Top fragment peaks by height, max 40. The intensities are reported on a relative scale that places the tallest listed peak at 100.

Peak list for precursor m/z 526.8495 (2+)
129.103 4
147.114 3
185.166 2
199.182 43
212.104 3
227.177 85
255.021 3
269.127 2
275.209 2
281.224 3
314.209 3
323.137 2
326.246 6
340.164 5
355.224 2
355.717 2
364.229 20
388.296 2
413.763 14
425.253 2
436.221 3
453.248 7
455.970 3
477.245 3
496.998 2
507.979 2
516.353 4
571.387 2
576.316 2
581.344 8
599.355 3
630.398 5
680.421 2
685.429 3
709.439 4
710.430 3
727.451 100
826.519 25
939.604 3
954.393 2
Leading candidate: LLVPNGALKK [0.99]
Molecular formula: C49H89N13O12; Monoisotopic mass: 1051.6754 Da; Mass error: +8.6 ppm; Cleavages seen: 8 of 9; Protein match: COMM domain-containing protein 7 (COMMD7, Q86VX2); Protein positions: 76-85; Taxon: Homo sapiens; Residues the ladder does not order: G6-A7
Marked peaks:
129.103,y1-H2O
147.114,y1
199.182,a2
212.104,int. PN
227.177,b2
269.127,int. PNG
275.209,y2
326.246,b3
340.164,int. PNGA
355.717,y7-NH3^2+
364.229,y7^2+
388.296,y3
413.763,y8^2+
453.248,int. PNGAL
516.353,y5
581.344,int. PNGALK
630.398,y6
710.430,y7-NH3
727.451,y7
826.519,y8
939.604,y9

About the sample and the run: The sample under study is from Homo sapiens. The fragments were produced by HCD.